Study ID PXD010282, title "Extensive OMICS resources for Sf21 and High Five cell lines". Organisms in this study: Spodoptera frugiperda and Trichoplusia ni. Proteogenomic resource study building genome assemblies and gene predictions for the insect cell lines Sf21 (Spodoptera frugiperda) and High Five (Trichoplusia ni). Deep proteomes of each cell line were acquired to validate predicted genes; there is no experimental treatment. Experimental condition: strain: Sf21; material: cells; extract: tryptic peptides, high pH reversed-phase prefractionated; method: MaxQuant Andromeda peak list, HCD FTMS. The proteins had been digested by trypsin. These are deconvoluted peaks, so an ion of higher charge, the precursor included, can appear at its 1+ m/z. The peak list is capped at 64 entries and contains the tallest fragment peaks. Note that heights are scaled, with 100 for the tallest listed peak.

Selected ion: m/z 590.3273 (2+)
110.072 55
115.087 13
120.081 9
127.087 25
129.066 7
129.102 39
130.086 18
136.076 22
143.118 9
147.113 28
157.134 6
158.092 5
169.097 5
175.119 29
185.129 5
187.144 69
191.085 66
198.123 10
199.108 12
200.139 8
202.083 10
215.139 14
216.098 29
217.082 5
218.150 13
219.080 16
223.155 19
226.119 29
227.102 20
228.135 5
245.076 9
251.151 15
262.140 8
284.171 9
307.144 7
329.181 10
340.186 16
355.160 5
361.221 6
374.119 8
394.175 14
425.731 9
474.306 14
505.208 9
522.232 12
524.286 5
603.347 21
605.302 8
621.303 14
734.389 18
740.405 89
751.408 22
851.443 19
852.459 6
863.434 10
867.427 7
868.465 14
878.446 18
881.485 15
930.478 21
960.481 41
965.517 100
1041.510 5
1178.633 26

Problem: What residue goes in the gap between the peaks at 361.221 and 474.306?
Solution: The peaks are 113.085 apart, matching leucine or isoleucine (L/I) with residue mass 113.084.

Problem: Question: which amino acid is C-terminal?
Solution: Arginine (R)

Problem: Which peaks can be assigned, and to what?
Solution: y1 175.119 | y3 361.221 | y4 474.306 | y5 603.347 | y6 740.405 | y7 868.465 | y8 965.517 | b2 215.139 | y1-NH3 158.092 | y7-NH3 851.443 | y7-H2O^2 425.731 | a2 187.144 | int. PQHEL 605.302 | H immonium 110.072

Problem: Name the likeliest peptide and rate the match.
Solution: TLPQHELSVR
How sure: 99%
Also possible: none found

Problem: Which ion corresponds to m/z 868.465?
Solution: Peak at m/z 868.465, assigned y7: the last 7 residues (QHELSVR), charge 1+.

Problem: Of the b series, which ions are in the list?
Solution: b2.

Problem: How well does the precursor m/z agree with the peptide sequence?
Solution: The theoretical m/z is 590.3277, which gives an error of -0.6 ppm.

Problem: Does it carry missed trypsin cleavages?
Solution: Count: 0.